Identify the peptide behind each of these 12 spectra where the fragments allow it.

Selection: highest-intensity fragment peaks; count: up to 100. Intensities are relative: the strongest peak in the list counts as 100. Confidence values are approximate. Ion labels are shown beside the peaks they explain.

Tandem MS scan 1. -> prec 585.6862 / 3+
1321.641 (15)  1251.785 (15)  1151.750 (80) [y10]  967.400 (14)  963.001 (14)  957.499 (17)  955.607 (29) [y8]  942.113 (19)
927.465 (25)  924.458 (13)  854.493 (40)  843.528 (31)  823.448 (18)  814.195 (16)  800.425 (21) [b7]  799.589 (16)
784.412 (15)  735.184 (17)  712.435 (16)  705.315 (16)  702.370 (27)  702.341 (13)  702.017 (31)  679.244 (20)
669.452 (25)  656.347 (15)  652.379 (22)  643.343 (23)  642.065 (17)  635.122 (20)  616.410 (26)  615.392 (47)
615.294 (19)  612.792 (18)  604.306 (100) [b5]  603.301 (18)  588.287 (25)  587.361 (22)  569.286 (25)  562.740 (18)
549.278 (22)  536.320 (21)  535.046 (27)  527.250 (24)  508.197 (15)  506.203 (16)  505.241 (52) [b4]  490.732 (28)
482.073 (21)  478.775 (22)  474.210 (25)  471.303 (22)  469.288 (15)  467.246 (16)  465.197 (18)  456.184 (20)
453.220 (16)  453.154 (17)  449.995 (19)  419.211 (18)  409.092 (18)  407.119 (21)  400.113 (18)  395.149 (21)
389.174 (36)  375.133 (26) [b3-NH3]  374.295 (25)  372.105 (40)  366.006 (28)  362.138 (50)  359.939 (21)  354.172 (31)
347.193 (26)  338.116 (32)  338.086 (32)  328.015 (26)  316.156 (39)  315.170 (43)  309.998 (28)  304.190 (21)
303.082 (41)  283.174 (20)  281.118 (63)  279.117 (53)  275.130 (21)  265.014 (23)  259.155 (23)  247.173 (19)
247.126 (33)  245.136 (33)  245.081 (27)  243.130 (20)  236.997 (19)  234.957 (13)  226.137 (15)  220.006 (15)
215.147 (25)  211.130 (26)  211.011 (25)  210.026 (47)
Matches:
- YNNIVPVLNLELLLK, 0.60

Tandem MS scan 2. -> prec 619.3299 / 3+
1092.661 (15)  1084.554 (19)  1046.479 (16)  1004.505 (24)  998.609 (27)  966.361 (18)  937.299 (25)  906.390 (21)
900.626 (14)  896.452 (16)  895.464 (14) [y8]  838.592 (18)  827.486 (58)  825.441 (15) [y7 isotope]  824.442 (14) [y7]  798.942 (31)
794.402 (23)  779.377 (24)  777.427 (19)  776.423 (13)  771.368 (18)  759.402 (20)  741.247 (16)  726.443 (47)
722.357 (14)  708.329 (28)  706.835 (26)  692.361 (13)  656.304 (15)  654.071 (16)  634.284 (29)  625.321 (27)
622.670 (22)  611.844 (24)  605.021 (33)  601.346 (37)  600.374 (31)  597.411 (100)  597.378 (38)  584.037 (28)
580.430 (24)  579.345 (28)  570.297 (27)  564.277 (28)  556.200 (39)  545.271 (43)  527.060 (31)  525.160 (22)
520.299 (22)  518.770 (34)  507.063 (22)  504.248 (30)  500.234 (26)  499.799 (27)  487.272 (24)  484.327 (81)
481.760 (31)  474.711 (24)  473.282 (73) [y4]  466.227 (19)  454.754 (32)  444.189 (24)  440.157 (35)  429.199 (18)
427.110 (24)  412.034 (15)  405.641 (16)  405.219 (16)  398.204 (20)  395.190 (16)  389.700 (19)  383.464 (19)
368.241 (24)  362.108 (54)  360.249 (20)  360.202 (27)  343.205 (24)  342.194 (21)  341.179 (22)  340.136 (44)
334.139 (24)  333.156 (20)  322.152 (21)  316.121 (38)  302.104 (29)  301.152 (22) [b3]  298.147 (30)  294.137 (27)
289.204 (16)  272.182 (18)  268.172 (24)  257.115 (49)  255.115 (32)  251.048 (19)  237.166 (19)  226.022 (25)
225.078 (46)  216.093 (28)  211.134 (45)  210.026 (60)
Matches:
- VSNSIFELAAGFFGQLR, 0.90

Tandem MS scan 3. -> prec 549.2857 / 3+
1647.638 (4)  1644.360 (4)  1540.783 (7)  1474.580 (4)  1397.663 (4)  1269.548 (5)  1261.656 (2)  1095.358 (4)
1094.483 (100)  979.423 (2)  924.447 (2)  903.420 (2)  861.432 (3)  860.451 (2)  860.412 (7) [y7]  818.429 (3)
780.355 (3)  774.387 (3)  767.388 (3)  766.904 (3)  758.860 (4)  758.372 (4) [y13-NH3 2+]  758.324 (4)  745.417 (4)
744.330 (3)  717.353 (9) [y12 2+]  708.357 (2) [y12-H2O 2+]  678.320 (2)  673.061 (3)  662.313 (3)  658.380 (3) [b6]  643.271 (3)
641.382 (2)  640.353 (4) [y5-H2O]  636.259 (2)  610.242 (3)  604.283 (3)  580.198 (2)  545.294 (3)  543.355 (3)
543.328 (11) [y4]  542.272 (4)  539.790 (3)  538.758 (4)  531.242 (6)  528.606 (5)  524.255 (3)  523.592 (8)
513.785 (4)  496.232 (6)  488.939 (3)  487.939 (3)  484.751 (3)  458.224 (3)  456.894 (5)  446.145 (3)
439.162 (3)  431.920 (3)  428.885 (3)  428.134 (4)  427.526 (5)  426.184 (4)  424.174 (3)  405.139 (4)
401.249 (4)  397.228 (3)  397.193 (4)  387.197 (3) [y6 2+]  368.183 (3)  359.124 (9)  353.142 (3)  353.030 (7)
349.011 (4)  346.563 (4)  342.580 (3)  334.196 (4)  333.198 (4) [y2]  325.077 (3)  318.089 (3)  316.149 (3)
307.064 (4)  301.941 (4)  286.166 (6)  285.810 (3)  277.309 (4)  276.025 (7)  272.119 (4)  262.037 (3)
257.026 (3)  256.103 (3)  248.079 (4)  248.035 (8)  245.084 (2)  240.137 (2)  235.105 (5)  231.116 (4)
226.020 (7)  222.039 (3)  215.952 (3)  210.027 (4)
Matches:
- IVKETSQSDDPIWK, 0.90

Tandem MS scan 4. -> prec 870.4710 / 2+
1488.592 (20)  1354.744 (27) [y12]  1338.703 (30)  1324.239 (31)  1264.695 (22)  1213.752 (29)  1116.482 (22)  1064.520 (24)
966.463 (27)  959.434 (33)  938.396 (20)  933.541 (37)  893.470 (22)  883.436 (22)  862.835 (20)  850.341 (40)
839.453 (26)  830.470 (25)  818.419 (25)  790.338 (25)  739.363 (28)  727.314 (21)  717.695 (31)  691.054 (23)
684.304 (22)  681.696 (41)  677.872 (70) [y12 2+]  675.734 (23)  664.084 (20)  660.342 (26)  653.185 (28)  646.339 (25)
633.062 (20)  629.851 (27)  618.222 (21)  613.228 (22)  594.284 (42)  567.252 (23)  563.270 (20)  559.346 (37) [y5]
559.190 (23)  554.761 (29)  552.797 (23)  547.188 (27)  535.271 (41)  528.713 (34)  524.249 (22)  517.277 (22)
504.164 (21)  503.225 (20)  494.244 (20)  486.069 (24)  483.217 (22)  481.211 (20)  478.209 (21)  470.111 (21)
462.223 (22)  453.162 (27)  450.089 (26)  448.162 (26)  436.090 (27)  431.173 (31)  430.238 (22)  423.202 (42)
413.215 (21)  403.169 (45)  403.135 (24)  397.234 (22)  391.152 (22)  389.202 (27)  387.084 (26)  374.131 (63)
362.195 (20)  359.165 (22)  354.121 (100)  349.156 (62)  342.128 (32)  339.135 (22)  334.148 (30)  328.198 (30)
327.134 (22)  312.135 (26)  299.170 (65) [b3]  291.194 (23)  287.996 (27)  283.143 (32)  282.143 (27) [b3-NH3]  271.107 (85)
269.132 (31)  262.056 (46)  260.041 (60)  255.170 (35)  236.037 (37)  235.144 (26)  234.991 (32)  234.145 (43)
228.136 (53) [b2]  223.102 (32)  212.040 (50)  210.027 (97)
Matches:
- NLASPPNNPIYGLELK, 0.90

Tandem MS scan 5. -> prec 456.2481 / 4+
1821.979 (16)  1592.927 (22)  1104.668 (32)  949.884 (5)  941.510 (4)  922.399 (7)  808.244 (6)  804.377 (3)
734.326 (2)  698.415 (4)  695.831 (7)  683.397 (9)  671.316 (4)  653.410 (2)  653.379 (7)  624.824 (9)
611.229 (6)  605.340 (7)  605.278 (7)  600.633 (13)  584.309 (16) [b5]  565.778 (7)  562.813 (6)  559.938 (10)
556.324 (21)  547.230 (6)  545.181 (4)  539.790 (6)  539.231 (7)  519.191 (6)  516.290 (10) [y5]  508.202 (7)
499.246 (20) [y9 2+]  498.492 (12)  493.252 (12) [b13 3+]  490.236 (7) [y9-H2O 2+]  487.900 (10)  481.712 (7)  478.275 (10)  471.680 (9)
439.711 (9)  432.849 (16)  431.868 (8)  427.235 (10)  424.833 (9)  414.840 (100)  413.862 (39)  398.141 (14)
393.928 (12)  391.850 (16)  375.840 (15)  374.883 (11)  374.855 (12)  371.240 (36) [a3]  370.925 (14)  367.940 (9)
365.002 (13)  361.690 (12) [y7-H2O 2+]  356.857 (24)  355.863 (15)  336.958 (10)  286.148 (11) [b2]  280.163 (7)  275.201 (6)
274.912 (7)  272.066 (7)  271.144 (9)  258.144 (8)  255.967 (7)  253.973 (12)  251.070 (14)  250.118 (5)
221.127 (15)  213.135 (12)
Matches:
- RELANLKEQSHGNVAR, 0.90

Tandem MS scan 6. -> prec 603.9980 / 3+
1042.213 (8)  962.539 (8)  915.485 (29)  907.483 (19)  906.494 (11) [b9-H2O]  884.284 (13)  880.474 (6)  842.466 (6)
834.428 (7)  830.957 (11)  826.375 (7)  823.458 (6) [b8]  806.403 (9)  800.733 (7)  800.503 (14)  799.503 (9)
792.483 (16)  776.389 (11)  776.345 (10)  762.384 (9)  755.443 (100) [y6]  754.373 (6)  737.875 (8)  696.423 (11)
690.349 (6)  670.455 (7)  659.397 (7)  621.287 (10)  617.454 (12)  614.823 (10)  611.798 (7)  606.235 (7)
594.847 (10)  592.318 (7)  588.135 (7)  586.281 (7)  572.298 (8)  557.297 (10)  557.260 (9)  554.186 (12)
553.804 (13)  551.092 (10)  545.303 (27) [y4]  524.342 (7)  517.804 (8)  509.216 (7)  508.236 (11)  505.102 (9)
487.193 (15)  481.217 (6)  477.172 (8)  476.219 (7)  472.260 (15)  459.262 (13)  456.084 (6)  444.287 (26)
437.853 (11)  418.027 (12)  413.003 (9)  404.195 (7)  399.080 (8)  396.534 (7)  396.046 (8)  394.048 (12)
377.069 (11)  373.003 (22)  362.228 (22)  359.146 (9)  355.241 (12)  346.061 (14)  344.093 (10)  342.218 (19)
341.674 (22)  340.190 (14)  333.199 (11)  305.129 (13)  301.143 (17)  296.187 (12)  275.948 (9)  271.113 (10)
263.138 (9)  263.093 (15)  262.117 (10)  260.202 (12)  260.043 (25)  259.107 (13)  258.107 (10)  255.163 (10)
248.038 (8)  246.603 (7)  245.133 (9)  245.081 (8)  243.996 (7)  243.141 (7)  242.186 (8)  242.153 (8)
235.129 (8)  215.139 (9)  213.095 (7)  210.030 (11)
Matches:
- APIEVLAETMPILEQR, 0.60

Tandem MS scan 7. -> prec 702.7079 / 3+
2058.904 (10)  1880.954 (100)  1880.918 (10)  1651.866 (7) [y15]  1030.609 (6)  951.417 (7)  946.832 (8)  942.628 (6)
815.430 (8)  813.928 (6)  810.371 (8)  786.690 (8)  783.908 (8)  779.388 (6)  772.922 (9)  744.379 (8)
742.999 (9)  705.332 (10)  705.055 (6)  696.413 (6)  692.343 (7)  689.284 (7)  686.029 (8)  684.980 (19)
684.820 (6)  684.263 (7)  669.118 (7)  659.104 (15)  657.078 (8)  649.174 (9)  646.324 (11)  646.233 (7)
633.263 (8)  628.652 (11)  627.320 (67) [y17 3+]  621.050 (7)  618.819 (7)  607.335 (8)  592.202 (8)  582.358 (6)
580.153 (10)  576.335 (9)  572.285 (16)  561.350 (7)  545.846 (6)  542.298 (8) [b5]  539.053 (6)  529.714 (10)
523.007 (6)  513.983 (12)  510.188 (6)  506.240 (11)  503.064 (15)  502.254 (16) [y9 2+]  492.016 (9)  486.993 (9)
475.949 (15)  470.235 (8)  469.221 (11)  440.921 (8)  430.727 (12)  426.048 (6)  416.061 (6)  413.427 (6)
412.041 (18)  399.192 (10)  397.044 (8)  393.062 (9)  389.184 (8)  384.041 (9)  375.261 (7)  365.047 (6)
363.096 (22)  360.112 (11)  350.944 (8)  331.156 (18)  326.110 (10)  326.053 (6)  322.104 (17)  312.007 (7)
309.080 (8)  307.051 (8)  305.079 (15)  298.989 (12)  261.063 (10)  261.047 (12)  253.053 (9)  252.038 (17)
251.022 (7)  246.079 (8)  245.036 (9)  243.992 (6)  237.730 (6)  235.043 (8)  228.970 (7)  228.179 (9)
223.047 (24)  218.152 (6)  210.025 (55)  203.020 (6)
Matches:
- ILPMSYVLSVMNANNSKPK, 0.60

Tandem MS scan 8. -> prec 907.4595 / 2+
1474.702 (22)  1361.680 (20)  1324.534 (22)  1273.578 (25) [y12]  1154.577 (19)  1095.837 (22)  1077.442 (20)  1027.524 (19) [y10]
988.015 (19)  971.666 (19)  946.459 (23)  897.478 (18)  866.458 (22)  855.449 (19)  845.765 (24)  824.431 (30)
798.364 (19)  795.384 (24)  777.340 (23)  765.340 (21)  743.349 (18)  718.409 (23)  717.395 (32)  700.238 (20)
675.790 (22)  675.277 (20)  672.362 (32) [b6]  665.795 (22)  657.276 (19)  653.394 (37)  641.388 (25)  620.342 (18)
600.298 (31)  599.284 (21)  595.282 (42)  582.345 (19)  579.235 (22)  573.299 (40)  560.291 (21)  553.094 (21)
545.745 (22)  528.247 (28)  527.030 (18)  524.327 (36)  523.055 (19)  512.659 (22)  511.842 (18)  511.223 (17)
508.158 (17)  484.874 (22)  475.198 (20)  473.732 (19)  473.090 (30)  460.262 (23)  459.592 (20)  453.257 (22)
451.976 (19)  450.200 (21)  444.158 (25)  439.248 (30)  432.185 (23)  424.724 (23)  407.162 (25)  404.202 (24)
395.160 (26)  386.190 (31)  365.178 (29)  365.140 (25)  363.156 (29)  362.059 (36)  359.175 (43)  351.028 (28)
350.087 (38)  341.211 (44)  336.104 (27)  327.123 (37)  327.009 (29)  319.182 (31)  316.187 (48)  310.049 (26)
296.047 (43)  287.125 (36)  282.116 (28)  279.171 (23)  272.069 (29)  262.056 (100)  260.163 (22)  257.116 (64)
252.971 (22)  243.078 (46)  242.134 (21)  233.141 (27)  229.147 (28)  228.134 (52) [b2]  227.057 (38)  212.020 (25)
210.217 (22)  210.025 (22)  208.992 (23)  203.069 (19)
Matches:
- INILSMDAGVSNFAFSK, 0.90

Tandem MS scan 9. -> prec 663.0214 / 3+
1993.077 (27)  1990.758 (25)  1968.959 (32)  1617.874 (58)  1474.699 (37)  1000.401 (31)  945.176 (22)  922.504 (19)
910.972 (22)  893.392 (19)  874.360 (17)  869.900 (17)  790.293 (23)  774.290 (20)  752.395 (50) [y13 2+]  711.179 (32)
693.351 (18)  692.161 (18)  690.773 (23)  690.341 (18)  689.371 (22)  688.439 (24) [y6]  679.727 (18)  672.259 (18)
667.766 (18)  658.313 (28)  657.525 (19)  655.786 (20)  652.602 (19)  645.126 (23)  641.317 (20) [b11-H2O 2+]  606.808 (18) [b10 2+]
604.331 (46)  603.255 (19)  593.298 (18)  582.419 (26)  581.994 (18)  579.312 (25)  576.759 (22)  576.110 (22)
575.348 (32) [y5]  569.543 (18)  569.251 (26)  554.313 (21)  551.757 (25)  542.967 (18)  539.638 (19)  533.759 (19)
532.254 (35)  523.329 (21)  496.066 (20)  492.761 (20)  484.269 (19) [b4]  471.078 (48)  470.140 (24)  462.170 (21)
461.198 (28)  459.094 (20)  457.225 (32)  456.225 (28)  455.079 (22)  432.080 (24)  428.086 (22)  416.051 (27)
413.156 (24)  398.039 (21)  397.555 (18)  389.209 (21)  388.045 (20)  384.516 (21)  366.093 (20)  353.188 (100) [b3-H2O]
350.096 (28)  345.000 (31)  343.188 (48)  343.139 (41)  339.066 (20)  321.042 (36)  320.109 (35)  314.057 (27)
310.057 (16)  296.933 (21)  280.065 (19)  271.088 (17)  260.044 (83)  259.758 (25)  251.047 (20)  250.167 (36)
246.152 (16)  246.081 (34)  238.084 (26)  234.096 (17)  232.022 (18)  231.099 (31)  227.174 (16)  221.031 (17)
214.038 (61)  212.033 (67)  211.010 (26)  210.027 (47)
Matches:
- EQLLNNEKENSLSLSRL, 0.90

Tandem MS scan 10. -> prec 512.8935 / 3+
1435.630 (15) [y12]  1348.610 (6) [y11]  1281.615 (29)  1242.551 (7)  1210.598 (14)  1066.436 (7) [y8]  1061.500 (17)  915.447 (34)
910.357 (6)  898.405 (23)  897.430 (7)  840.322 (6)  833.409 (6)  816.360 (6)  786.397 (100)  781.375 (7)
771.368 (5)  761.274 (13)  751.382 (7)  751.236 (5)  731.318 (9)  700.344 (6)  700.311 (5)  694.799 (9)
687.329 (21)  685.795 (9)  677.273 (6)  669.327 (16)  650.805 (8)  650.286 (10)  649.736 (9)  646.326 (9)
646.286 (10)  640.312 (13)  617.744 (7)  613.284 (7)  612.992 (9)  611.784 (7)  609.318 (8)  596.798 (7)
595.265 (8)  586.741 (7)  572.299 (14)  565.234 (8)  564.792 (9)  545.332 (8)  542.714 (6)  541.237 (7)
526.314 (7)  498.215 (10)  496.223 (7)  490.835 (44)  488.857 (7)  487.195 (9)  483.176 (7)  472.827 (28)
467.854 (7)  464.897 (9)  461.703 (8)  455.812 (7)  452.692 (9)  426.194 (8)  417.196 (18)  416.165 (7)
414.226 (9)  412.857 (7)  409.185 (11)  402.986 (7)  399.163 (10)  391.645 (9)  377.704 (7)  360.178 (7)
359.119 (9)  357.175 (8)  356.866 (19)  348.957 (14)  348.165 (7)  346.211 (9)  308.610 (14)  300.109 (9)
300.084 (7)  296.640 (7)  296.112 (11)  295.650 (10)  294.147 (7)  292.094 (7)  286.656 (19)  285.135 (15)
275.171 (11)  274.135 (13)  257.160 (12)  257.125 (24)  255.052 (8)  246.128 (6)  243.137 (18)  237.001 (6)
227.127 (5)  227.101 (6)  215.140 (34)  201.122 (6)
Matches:
- TSNPAHFTVC[Carbamidomethyl]C[Carbamidomethyl]SR, 0.90

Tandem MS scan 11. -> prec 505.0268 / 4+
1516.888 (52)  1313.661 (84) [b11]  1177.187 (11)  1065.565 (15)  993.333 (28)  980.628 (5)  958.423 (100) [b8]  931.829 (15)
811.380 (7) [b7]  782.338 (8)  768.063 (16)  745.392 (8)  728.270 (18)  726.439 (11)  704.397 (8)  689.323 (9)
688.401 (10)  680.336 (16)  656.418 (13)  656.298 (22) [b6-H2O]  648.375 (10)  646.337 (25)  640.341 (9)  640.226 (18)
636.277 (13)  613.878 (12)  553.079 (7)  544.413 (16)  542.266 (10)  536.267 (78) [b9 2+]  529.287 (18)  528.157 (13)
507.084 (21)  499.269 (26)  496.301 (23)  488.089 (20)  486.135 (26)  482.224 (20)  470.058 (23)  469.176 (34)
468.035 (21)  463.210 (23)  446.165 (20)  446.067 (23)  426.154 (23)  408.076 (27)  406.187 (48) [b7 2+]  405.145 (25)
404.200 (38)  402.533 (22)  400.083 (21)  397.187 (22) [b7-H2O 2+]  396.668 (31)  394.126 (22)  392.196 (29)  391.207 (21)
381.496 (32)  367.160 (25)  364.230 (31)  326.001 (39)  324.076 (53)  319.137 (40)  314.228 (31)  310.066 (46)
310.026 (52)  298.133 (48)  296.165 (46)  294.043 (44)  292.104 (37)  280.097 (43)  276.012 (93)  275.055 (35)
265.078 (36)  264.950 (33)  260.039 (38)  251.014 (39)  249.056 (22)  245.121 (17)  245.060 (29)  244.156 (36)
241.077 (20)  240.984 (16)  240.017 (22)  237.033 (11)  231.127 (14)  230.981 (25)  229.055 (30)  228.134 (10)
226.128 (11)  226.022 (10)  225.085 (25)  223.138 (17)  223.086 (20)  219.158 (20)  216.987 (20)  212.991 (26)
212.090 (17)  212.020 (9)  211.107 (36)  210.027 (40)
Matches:
- RDIDSSHFLLEVTPLFK, 0.40

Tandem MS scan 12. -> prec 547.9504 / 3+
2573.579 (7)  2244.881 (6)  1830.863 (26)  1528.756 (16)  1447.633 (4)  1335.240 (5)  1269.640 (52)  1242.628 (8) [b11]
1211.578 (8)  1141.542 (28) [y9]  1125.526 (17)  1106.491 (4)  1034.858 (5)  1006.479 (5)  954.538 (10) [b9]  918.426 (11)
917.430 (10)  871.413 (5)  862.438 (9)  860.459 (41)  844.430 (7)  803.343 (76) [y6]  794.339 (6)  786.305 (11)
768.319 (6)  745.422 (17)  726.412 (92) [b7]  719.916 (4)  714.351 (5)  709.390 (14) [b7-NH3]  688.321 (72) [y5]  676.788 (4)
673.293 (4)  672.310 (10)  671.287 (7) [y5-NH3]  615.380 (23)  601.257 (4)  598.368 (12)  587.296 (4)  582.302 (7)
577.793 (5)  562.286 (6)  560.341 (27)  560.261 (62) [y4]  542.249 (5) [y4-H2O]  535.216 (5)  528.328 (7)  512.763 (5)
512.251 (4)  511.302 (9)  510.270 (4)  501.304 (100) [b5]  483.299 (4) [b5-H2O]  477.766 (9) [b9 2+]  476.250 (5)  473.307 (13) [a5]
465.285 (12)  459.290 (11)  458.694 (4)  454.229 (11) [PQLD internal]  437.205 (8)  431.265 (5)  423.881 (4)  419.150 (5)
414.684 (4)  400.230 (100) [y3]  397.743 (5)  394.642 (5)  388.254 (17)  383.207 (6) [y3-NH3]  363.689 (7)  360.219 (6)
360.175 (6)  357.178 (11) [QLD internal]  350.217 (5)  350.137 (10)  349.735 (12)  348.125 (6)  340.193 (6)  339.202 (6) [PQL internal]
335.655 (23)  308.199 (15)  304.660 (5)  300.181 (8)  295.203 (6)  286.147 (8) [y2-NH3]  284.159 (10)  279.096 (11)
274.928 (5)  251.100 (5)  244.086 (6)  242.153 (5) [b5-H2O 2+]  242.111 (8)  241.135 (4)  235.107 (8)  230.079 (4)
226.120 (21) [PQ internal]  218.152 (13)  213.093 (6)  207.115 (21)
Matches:
- KISTAPQLDQC[Carbamidomethyl]PQR, 0.90

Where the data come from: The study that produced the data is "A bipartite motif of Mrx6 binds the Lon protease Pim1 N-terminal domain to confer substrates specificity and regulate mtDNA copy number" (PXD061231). Derived from Saccharomyces cerevisiae. Proteolysis: trypsin. Mass spectrometer used: impact II. Peaks come from MaxQuant's processed lists, in which most multiply charged fragments are given as 1+.